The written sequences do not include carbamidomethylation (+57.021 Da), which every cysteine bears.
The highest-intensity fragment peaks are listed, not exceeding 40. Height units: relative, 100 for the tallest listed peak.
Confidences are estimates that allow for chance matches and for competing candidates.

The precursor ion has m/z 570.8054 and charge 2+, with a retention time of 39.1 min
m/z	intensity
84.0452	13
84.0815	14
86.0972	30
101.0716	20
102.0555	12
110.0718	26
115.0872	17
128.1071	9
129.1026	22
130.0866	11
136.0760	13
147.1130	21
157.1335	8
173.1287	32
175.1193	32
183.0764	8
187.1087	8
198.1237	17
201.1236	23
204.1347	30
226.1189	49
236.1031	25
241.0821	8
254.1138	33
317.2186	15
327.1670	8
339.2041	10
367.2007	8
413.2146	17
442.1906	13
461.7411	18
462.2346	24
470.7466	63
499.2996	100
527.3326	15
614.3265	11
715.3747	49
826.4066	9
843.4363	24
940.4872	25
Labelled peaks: 499.2996: y4, 470.7466: y8^2+, 226.1189: int PQ, 715.3747: y6, 173.1287: a2, 175.1193: y1, 86.0972: L/I immonium, 940.4872: y8, 462.2346: y8-NH3^2+, 843.4363: y7, 201.1236: b2, 101.0716: Q immonium, 461.7411: y8-H2O^2+, 198.1237: int PQ-CO, 413.2146: y7-H2O^2+, 442.1906: int PQTD, 84.0452: Q-NH3 immonium, 614.3265: y5, 826.4066: y7-NH3, 327.1670: int TPQ
Match: VTPQTDPNLR (confidence 0.99)
Formula: C48H81N15O17 | Monoisotopic mass: 1139.5935 Da | Mass error: +2.4 ppm | Explained intensity: 65% | Backbone bonds with an ion: 6 of 9 | Neutral mass: 1139.596 Da

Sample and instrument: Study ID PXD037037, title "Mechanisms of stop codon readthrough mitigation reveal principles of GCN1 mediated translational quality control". The study covers Caenorhabditis elegans and Homo sapiens. Proteolytic enzyme: trypsin. For these measurements the instrument was Q Exactive HF and fragmentation was done by HCD.